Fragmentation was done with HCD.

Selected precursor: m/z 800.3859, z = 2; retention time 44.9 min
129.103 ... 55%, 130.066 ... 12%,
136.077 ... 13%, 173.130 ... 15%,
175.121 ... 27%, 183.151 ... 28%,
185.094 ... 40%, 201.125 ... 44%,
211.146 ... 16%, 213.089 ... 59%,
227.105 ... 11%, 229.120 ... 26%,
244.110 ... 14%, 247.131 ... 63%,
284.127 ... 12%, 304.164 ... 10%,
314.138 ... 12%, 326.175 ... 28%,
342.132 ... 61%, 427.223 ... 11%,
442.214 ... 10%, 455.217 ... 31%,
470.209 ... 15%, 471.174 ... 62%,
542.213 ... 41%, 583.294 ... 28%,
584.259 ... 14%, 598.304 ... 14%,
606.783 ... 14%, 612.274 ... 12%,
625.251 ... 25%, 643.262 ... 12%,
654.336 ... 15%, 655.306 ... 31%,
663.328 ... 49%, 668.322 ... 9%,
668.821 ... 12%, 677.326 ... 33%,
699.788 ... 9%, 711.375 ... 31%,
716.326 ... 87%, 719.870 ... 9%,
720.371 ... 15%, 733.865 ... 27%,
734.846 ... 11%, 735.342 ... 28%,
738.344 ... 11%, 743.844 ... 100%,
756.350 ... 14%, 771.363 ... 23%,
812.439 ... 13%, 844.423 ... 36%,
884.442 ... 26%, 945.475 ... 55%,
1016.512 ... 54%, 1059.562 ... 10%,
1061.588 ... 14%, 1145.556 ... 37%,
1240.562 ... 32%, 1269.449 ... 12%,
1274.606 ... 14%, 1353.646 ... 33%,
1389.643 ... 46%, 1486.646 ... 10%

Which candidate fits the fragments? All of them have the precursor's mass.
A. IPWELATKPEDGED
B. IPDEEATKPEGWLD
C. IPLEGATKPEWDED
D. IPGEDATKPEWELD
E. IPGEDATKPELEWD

Choose B, IPDEEATKPEGWLD.

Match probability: 99%
Fragment matches: [(743.844, "y13++"), (716.326, "y6"), (247.131, "y2"), (471.174, "internal PDEE"), (342.132, "internal PDE"), (213.089, "internal PD"), (945.475, "y8"), (1016.512, "y9"), (1389.643, "y12"), (542.213, "internal PDEEA"), (185.094, "internal PD-CO"), (1145.556, "y10"), (844.423, "y7"), (1353.646, "b12"), (677.326, "b12++"), (655.306, "b6"), (455.217, "b4"), (735.342, "y13-NH3++"), (583.294, "internal PEGWL"), (326.175, "b3"), (183.151, "a2"), (733.865, "b13++"), (884.442, "b8"), (229.120, "y2-H2O"), (211.146, "b2"), (470.209, "internal PEGW"), (756.350, "b7"), (244.110, "internal GW"), (584.259, "b5"), (1274.606, "y11"), (668.821, "b12-NH3++"), (643.262, "internal PDEEAT"), (284.127, "internal PEG"), (738.344, "b7-H2O"), (427.223, "a4"), (227.105, "internal PE"), (734.846, "y13-H2O++"), (668.322, "b12-H2O++")]